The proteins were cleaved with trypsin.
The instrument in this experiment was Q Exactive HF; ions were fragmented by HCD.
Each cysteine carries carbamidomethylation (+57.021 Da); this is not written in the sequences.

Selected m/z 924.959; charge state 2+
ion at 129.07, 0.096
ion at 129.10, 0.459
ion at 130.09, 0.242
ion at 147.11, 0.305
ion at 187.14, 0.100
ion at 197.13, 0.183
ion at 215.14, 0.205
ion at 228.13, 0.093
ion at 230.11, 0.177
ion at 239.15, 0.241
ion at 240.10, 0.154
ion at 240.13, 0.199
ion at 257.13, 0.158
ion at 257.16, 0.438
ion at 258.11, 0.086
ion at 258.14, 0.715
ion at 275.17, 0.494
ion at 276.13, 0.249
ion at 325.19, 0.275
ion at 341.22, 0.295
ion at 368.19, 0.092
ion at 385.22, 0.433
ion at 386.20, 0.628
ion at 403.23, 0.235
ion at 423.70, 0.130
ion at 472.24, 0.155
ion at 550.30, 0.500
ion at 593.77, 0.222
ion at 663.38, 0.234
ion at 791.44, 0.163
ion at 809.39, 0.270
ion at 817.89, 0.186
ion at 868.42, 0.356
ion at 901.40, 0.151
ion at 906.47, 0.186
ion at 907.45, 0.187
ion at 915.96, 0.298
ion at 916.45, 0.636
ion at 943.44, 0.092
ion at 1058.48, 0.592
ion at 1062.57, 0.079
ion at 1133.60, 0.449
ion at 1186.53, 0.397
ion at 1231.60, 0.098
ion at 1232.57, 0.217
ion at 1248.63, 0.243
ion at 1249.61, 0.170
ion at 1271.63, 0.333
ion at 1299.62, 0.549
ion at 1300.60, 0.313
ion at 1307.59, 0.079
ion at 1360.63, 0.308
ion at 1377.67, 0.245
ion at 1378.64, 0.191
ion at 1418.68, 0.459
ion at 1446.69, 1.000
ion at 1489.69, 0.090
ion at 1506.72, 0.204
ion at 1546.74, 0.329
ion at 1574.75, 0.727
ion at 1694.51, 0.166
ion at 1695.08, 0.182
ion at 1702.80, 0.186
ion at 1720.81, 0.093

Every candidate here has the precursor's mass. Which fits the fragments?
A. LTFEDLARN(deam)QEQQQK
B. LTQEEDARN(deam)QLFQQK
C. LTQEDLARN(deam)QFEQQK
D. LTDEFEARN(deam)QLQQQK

B

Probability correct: 98%
What each peak is: 1446.69 [b12], 1574.75 [b13], 258.14 [y2-NH3], 916.45 [precursor-NH3^2+], 386.20 [y3-NH3], 1058.48 [b9], 1299.62 [b11], 550.30 [y4], 275.17 [y2], 129.10 [y1-H2O], 1418.68 [a12], 1133.60 [y9], 257.16 [y2-H2O], 385.22 [y3-H2O], 1186.53 [b10], 868.42 [y14^2+], 1271.63 [a11], 1546.74 [a13], 1360.63 [y11-NH3], 147.11 [y1], 915.96 [precursor-H2O^2+], 325.19 [b3-H2O], 809.39 [y13-NH3^2+], 276.13 [int(FQ)], 1377.67 [y11], 1248.63 [y10], 130.09 [y1-NH3], 403.23 [y3], 663.38 [y5], 593.77 [b10^2+], 215.14 [b2], 1506.72 [y12], 906.47 [y7], 1702.80 [b14], 817.89 [y13^2+], 197.13 [b2-H2O], 230.11 [int(TQ)], 791.44 [y6], 257.13 [int(QQ)], 472.24 [b4], 187.14 [a2], 1231.60 [y10-NH3], 943.44 [b8], 1489.69 [y12-NH3], 1062.57 [y8]